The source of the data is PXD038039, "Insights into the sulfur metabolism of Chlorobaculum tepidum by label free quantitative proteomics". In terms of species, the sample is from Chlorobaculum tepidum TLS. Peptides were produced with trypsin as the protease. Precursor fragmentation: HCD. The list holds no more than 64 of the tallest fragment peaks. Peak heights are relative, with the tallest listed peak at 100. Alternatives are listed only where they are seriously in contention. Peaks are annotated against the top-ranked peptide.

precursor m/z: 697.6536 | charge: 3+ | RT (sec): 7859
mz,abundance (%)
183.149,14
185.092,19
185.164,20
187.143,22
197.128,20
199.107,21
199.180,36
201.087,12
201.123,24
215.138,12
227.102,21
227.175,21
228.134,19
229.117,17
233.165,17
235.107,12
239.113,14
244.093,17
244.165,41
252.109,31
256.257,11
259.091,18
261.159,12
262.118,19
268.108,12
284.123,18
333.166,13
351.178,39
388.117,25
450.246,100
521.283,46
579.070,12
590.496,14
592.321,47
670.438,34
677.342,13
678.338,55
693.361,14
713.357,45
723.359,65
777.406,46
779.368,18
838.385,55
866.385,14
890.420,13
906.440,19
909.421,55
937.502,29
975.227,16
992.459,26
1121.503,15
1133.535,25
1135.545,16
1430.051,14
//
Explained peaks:
197.128,internal-VP
201.123,internal-VE-CO
229.117,internal-VE
252.109,b2
259.091,internal-EE
333.166,b3-H2O
351.178,b3
450.246,b4
521.283,y4
592.321,y5
678.338,b6
723.359,y6
777.406,b7
838.385,y7
906.440,b8
909.421,y8
992.459,y9-CH4SO
1121.503,y10-CH4SO
Best hit: HNVVPMVEEM(ox)ADMAFQAR - 99%
Modified residues: oxidation on M10
Formula: C88H139N25O28S3
Calculated mass: 2089.9384 Da
Precursor mass error: +0.3 ppm
Intensity explained: 50%
Cleavages seen: 11 of 17
Species: Chlorobaculum tepidum
Precursor neutral mass: 2089.939 Da